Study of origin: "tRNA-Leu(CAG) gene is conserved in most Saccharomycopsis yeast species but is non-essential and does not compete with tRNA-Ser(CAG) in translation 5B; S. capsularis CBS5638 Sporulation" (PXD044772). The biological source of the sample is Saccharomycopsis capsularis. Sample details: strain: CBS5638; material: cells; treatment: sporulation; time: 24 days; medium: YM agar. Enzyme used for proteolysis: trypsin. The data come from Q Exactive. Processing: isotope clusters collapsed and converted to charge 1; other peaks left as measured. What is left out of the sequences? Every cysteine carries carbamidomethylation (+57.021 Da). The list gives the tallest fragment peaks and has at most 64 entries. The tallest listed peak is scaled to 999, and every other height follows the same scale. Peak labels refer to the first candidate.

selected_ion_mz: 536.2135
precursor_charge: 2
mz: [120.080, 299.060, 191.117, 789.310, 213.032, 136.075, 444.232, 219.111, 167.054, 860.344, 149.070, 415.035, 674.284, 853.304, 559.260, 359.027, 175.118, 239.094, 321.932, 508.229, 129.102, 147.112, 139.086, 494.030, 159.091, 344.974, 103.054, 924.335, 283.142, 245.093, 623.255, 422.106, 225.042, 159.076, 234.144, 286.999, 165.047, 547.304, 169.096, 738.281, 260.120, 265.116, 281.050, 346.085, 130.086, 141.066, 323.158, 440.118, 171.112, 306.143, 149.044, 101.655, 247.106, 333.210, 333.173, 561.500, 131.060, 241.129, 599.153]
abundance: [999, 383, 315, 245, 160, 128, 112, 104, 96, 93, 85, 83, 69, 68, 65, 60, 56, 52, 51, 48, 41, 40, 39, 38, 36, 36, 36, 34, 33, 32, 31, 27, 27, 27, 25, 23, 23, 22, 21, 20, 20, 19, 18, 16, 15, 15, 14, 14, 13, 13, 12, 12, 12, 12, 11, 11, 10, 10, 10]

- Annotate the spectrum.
  y1 +R at 175.118, y3 +WM(ox) at 508.229, y4 +D at 623.255, y5 +D at 738.281, y6 +D at 853.304, y7 +A at 924.335, b2 +FA at 219.111, y3-CH4SO at 444.232, y4-CH4SO at 559.260, y5-CH4SO at 674.284, y6-CH4SO at 789.310, y7-CH4SO at 860.344, a2 at 191.117, a3 at 306.143, int(DDD) at 346.085, immonium F at 120.080, immonium W at 159.091

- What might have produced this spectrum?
  FADDDWM(ox)R
Est. probability: 99%

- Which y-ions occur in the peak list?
  y1, y3, y4, y5, y6 and y7.

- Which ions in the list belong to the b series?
  b2.

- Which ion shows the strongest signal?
  The ion observed at m/z 120.080 is immonium F. It represents the immonium ion of phenylalanine.